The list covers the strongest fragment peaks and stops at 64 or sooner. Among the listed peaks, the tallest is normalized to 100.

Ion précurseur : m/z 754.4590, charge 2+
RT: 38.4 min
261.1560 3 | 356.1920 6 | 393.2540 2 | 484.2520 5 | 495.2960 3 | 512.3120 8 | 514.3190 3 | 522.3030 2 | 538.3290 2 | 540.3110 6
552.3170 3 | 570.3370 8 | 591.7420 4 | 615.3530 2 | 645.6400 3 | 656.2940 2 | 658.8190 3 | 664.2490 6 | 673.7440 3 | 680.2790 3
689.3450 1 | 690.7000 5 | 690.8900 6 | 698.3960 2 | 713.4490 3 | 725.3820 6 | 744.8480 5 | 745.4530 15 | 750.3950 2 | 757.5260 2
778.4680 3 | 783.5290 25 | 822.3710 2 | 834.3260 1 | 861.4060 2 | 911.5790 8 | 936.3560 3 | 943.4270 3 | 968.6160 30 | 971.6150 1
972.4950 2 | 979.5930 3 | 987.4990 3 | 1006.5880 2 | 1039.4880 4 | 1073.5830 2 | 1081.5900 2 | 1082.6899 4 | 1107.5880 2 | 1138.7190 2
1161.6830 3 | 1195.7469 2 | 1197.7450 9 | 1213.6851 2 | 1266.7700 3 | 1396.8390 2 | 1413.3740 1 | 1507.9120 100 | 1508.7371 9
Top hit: LGAAGGIGQPLSLLLK, 90%
Molecular formula: C69H122N18O19 | Calculated mass: 1506.9134 Da | Precursor error: -6.6 ppm | Intensity explained: 60% | Backbone bonds with an ion: 6 of 15 | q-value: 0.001 | Source protein: Malate dehydrogenase (PDIGIT_LOCUS4248, A0A9W4UA77) | Species: Periconia digitata | Measured neutral mass: 1506.903 Da
Peak labels: 1507.9120 [prec], 968.6160 [y9], 783.5290 [y7], 745.4530 [prec-H2O²⁺], 512.3120 [a7], 911.5790 [y8], 356.1920 [internal-GIGQ], 725.3820 [b9], 540.3110 [b7], 1266.7700 [y13], 1195.7469 [y12], 1138.7190 [y11], 522.3030 [b7-H2O]

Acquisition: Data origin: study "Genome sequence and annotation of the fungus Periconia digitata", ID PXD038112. The sample was sourced from Periconia digitata. Sample details: strain: Y3 (CNCM I-4278); material: mycelium. Peptides were produced with trypsin as the protease. The data come from timsTOF Pro.